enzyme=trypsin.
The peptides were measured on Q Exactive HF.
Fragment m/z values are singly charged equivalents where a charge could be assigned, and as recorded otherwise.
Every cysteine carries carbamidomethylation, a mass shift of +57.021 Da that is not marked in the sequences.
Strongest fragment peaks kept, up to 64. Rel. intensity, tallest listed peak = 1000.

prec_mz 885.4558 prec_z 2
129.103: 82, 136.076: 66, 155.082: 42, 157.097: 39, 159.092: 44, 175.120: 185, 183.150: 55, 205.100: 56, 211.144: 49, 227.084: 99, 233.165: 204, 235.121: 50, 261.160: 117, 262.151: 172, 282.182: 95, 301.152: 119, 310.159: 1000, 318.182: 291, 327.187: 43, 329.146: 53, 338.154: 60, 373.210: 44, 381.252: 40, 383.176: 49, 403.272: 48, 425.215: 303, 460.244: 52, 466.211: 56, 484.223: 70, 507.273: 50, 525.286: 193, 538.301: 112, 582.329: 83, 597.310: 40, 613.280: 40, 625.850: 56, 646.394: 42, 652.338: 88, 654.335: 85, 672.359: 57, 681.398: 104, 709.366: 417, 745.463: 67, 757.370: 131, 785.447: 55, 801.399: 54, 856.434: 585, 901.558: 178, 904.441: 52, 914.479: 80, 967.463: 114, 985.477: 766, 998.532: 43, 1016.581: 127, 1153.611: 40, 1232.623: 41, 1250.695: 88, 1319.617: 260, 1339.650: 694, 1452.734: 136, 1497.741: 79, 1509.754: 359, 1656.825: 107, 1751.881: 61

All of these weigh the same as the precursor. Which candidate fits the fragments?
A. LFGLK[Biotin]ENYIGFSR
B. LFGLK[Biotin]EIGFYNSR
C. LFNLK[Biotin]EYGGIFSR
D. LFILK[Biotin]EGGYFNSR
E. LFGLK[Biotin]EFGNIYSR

Candidate E. Number of matched b and y ions: 12 for A, 12 for B, 5 for C, 5 for D and 17 for E.

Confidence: 90%
Peaks accounted for: 136.076 -> imm. Y, 175.120 -> y1, 233.165 -> a2, 261.160 -> b2, 262.151 -> y2, 318.182 -> b3, 425.215 -> y3, 466.211 -> internal K[Biotin]E-H2O, 484.223 -> internal K[Biotin]E, 525.286 -> internal GLK[Biotin], 538.301 -> y4, 597.310 -> internal LK[Biotin]E, 652.338 -> y5, 654.335 -> internal GLK[Biotin]E, 672.359 -> internal FGLK[Biotin], 709.366 -> y6, 785.447 -> b5, 856.434 -> y7, 914.479 -> b6, 967.463 -> y8-H2O, 985.477 -> y8, 1232.623 -> b9, 1339.650 -> y9, 1452.734 -> y10, 1509.754 -> y11, 1656.825 -> y12